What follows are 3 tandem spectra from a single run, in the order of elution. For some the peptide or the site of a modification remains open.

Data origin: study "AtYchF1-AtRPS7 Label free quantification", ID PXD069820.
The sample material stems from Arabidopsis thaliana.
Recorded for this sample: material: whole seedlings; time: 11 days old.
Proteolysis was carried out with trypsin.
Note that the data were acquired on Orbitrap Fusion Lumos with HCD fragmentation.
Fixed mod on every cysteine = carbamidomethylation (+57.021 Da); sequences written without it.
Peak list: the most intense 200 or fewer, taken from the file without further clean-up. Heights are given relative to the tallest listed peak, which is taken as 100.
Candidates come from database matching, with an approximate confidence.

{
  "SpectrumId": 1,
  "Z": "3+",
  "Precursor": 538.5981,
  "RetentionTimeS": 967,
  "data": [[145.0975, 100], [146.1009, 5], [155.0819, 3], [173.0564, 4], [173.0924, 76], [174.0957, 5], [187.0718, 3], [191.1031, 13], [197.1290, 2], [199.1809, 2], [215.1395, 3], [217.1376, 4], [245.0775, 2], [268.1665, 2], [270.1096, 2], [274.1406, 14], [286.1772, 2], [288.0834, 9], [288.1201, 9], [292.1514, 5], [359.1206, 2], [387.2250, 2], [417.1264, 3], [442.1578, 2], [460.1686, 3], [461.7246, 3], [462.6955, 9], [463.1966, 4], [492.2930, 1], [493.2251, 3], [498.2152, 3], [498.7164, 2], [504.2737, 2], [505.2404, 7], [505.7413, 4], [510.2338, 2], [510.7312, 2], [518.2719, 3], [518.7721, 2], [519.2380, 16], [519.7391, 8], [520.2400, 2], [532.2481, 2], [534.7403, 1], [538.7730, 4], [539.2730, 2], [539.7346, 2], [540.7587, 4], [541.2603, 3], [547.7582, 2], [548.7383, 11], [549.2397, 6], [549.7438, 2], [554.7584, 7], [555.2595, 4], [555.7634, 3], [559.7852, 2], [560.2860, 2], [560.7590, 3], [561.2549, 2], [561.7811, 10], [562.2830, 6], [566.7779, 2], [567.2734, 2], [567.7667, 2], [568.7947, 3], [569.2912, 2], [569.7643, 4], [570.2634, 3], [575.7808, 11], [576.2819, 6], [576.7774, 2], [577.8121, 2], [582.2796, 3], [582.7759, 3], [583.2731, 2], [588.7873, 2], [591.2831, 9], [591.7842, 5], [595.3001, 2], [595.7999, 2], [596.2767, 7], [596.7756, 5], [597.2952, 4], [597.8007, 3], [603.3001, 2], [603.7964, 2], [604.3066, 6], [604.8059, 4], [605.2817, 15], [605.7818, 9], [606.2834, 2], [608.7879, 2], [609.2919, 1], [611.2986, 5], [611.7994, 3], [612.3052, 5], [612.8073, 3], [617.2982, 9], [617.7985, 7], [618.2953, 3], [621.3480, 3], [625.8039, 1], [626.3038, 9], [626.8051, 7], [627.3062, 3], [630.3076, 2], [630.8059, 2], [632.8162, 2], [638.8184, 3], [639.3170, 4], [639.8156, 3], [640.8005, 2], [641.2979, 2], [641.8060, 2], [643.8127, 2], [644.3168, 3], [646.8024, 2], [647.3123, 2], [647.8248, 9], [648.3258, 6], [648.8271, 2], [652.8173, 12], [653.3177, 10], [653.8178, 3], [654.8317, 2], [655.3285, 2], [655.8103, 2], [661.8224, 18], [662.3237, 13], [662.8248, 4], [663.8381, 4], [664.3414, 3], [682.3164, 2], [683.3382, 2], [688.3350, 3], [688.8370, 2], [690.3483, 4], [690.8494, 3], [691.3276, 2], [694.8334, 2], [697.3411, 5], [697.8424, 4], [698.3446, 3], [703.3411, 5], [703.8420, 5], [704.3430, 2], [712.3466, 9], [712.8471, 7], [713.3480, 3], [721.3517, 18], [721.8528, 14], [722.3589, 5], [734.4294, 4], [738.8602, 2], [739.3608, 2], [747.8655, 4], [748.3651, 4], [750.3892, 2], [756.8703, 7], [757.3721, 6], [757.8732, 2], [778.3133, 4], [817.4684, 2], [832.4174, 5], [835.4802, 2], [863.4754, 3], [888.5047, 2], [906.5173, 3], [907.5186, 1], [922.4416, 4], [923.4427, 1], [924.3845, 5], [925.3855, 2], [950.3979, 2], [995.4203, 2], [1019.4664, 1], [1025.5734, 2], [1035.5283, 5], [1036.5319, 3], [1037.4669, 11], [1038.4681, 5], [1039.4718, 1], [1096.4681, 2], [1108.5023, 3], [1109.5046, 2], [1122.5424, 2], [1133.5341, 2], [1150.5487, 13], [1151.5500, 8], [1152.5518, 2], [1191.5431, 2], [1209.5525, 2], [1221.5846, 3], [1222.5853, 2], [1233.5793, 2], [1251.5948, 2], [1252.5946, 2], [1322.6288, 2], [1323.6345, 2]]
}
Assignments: 191.1031: y2+; 292.1514: y3+; 1025.5734: y10+; 577.8121: y11++; 663.8381: y13++; 721.3517: y14++; 756.8703: y15++; 173.0924: b2+; 288.1201: b3+; 460.1686: b5+; 1096.4681: b11+; 548.7383: b11++; 1209.5525: b12+; 605.2817: b12++; 1322.6288: b13+; 661.8224: b13++; 712.3466: b14++; 747.8655: b15++; 274.1406: y3-H2O+; 387.2250: y4-H2O+; 654.8317: y13-H2O++; 155.0819: b2-H2O+; 270.1096: b3-H2O+; 442.1578: b5-H2O+; 950.3979: b10-H2O+; 1191.5431: b12-H2O+; 596.2767: b12-H2O++; 652.8173: b13-H2O++; 703.3411: b14-H2O++; 738.8602: b15-H2O++; 145.0975: a2+; 173.0564: internal DG; 187.0718: internal AD; 197.1290: internal IT-H2O; 215.1395: internal IT; 245.0775: internal DE; 268.1665: internal ITA-H2O; 286.1772: internal ITA; 288.0834: internal DGD; 359.1206: internal ADGD; 417.1264: internal DGDE; 492.2930: internal HQLI; 146.1009: a2+ iso1; 174.0957: b2+ iso1; 549.2397: b11++ iso1; 549.7438: b11++ iso2; 596.7756: b12-H2O++ iso1; 605.7818: b12++ iso1; 606.2834: b12++ iso2; 653.3177: b13-H2O++ iso1; 653.8178: b13-H2O++ iso2; 655.3285: y13-H2O++ iso1; 662.3237: b13++ iso1; 662.8248: b13++ iso2; 664.3414: y13++ iso1; 703.8420: b14-H2O++ iso1; 704.3430: b14-H2O++ iso2; 712.8471: b14++ iso1; 713.3480: b14++ iso2; 721.8528: y14++ iso1; 722.3589: y14++ iso2; 739.3608: b15-H2O++ iso1; 748.3651: b15++ iso1; 757.3721: y15++ iso1; 757.8732: y15++ iso2; 1323.6345: b13+ iso1
Candidate peptides:
  TADGDEGGKHQLITAT	0.99

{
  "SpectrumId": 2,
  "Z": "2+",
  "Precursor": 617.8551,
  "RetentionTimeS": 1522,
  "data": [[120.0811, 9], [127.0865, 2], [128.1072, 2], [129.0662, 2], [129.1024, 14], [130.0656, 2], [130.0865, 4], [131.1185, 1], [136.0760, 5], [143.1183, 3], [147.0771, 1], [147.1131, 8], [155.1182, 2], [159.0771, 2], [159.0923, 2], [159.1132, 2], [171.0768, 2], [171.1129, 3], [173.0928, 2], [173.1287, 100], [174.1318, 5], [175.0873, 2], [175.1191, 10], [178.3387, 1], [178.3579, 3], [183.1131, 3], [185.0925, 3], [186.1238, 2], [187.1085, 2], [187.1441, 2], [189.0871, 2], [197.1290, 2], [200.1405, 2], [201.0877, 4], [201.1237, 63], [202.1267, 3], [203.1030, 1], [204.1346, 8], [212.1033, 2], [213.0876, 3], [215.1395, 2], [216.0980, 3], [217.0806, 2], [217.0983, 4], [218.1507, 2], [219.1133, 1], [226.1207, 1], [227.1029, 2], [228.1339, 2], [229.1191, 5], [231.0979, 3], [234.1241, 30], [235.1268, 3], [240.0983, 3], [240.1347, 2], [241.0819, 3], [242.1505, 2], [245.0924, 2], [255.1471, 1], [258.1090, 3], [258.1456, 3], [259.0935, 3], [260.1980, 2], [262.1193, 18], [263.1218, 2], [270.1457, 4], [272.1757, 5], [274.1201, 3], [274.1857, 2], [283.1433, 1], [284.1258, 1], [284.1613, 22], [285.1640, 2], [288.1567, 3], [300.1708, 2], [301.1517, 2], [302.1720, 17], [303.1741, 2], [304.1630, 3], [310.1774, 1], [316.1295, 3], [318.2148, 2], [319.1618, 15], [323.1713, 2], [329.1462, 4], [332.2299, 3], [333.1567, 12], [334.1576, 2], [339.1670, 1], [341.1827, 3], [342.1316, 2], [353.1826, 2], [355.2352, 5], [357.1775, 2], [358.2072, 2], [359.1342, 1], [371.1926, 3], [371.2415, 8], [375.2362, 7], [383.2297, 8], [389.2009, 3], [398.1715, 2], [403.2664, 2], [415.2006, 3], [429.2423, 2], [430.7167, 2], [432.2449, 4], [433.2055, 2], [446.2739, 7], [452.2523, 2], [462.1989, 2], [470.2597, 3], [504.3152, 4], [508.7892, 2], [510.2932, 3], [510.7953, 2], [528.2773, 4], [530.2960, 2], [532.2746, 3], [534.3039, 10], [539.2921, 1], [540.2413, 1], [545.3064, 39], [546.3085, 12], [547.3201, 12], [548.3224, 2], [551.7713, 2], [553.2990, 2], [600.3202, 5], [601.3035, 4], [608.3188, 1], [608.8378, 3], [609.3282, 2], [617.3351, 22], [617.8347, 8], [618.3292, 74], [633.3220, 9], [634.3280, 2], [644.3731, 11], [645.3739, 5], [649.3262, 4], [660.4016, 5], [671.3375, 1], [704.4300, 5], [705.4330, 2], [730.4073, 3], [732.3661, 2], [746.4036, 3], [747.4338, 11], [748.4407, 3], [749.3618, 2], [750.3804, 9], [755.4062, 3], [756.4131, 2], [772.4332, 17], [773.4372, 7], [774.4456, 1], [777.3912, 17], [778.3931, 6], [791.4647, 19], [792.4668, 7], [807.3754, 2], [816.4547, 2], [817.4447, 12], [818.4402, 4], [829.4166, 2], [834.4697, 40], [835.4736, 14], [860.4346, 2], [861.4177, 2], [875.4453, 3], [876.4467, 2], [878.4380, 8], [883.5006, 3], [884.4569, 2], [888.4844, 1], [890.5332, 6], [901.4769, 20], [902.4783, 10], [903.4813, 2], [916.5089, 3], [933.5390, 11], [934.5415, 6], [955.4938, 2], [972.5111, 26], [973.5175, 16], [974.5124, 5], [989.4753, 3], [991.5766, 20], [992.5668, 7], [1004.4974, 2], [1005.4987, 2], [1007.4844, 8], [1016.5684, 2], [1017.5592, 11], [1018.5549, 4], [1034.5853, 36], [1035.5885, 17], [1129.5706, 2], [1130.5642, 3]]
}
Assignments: 147.1131: y1+; 318.2148: y2+; 375.2362: y3+; 446.2739: y4+; 547.3201: y5+; 660.4016: y6+; 747.4338: y7+; 834.4697: y8+; 933.5390: y9+; 1034.5853: y10+; 201.1237: b2+; 302.1720: b3+; 129.1024: y1-H2O+; 130.0865: y1-NH3+; 358.2072: y3-NH3+; 429.2423: y4-NH3+; 530.2960: y5-NH3+; 730.4073: y7-NH3+; 816.4547: y8-H2O+; 817.4447: y8-NH3+; 916.5089: y9-NH3+; 1016.5684: y10-H2O+; 1017.5592: y10-NH3+; 508.7892: y10-H2O++; 183.1131: b2-H2O+; 284.1613: b3-H2O+; 383.2297: b4-H2O+; 470.2597: b5-H2O+; 173.1287: a2+; 129.0662: internal AG; 159.1132: internal VS-CO; 173.0928: internal TA; 187.1085: internal VS; 187.1441: internal LT-CO; 197.1290: internal LT-H2O; 215.1395: internal LT; 270.1457: internal TVS-H2O; 288.1567: internal TVS; 389.2009: internal SSLT; 174.1318: a2+ iso1; 202.1267: b2+ iso1; 285.1640: b3-H2O+ iso1; 303.1741: b3+ iso1; 548.3224: y5+ iso1; 748.4407: y7+ iso1; 835.4736: y8+ iso1; 934.5415: y9+ iso1; 1018.5549: y10-NH3+ iso1; 1035.5885: y10+ iso1
Candidate peptides:
  TVTVSSLTAGK(carb)K	0.90

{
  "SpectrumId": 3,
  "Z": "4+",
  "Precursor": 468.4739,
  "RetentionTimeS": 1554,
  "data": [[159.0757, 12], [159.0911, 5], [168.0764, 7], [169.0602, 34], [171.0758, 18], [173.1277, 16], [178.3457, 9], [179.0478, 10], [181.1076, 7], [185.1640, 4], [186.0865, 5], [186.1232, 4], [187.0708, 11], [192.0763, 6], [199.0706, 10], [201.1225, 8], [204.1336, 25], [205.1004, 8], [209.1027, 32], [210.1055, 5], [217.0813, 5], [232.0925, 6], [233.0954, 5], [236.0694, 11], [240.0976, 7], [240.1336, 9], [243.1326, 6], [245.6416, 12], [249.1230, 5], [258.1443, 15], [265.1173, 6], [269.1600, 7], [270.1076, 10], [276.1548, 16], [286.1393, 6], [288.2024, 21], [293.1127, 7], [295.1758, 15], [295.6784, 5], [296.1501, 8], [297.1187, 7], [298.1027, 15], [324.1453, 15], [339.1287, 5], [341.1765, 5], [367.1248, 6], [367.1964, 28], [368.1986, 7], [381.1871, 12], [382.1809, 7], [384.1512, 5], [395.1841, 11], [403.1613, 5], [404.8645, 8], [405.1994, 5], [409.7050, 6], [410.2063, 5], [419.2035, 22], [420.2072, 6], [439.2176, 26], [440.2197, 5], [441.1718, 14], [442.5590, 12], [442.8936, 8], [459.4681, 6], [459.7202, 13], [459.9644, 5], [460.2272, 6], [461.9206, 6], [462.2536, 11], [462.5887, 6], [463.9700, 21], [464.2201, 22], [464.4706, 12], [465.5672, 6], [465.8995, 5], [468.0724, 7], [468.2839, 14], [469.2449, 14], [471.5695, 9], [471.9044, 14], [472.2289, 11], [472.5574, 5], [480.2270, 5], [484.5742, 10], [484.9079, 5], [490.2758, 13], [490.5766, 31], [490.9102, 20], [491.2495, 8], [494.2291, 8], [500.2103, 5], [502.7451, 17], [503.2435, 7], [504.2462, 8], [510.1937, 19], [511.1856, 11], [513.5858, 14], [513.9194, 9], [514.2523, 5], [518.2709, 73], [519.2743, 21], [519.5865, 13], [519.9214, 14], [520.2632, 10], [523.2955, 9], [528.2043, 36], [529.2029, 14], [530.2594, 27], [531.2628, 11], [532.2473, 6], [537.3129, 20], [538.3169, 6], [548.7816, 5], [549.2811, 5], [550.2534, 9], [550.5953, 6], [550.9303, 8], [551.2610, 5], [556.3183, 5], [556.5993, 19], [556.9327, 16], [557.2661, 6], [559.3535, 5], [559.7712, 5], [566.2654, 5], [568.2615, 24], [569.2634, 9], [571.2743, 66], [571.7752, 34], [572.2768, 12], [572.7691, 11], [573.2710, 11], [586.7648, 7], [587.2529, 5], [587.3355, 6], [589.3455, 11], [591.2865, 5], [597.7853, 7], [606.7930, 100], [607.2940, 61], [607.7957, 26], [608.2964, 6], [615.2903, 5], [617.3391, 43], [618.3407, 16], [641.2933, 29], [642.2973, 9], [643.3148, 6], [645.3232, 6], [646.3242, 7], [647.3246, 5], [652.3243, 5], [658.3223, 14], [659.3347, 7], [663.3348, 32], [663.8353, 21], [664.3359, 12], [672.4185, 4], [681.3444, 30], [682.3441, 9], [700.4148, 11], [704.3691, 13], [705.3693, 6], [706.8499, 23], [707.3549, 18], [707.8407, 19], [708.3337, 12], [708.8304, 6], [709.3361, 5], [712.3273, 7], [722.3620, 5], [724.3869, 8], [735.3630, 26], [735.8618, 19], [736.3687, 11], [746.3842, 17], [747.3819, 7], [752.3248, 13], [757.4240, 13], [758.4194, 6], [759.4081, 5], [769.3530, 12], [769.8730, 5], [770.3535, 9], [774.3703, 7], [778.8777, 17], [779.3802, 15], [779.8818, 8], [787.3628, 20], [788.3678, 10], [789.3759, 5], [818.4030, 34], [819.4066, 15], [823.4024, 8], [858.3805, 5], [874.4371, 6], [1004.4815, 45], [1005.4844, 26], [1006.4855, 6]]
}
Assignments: 276.1548: y2+; 439.2176: y3+; 568.2615: y4+; 681.3444: y5+; 341.1765: y5++; 818.4030: y6+; 409.7050: y6++; 1004.4815: y7+; 502.7451: y7++; 571.2743: y8++; 381.1871: y8+++; 606.7930: y9++; 404.8645: y9+++; 663.3348: y10++; 442.5590: y10+++; 706.8499: y11++; 471.5695: y11+++; 735.3630: y12++; 490.5766: y12+++; 778.8777: y13++; 519.5865: y13+++; 258.1443: y2-H2O+; 550.2534: y4-H2O+; 494.2291: y7-NH3++; 597.7853: y9-H2O++; 769.8730: y13-H2O++; 240.0976: b2-H2O+; 297.1187: b3-H2O+; 298.1027: b3-NH3+; 384.1512: b4-H2O+; 441.1718: b5-H2O+; 528.2043: b6-H2O+; 641.2933: b7-H2O+; 712.3273: b8-H2O+; 586.7648: b11-H2O++; 587.2529: b11-NH3++; 463.9700: precursor-H2O++++; 464.2201: precursor-NH3++++; 159.0757: internal EG-CO; 169.0602: internal EG-H2O; 173.1277: internal SI-CO; 181.1076: internal AH-CO; 187.0708: internal EG; 201.1225: internal SI; 209.1027: internal AH; 232.0925: internal SGS; 243.1326: internal LE; 265.1173: internal EY-CO; 293.1127: internal EY; 296.1501: internal HW-CO; 324.1453: internal HW; 395.1841: internal AHW; 159.0911: imm. W; 210.1055: internal AH iso1; 405.1994: y9+++ iso1; 410.2063: y6++ iso1; 440.2197: y3+ iso1; 442.8936: y10+++ iso1; 464.4706: precursor-NH3++++ iso1; 471.9044: y11+++ iso1; 490.9102: y12+++ iso1; 491.2495: y12+++ iso2; 503.2435: y7++ iso1; 519.9214: y13+++ iso1; 529.2029: b6-H2O+ iso1; 551.2610: y4-H2O+ iso1; 569.2634: y4+ iso1; 571.7752: y8++ iso1; 572.2768: y8++ iso2; 607.2940: y9++ iso1; 607.7957: y9++ iso2; 608.2964: y9++ iso3; 642.2973: b7-H2O+ iso1; 663.8353: y10++ iso1; 664.3359: y10++ iso2; 682.3441: y5+ iso1; 707.3549: y11++ iso1; 735.8618: y12++ iso1; 736.3687: y12++ iso2; 779.3802: y13++ iso1; 779.8818: y13++ iso2; 819.4066: y6+ iso1; 1005.4844: y7+ iso1; 1006.4855: y7+ iso2
Candidate peptides:
  QEGSGSIAHWHLEYEK	0.75
  QGESGSIAHWHLEYEK	0.15
The fragments do not clearly separate these candidates.